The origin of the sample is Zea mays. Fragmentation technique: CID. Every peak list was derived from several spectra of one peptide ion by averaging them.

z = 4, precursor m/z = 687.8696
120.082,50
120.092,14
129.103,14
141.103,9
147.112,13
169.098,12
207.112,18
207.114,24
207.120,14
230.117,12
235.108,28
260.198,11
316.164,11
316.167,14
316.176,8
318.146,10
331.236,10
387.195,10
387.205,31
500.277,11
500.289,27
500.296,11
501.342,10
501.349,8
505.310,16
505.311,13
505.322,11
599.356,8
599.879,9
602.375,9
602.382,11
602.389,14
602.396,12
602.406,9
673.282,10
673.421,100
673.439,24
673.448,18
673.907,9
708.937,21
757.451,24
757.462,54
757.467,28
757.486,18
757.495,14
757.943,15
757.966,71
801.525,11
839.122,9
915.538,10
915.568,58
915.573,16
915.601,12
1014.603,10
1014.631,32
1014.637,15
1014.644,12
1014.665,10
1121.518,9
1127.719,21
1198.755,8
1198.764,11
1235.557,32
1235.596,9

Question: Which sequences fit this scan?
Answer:
- FSTQVKDEEGNPAFALVNKATGLAIK (99%)

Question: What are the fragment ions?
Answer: 120.082 = imm. F, 129.103 = y1-H2O, 141.103 = PA-CO internal, 147.112 = y1, 169.098 = PA internal, 207.112 = a2, 230.117 = TQ internal, 235.108 = b2, 260.198 = y2, 316.167 = PAF internal, 318.146 = b3-H2O, 331.236 = y3, 387.205 = PAFA internal, 500.289 = PAFAL internal, 501.342 = y5, 505.310 = y15(3+), 599.356 = PAFALV internal, 599.879 = y12(2+), 602.389 = y6, 673.421 = y7, 708.937 = y14(2+), 757.462 = y15(2+), 801.525 = y8, 915.568 = y9, 1014.631 = y10, 1121.518 = b10, 1127.719 = y11, 1198.755 = y12, 1235.557 = b11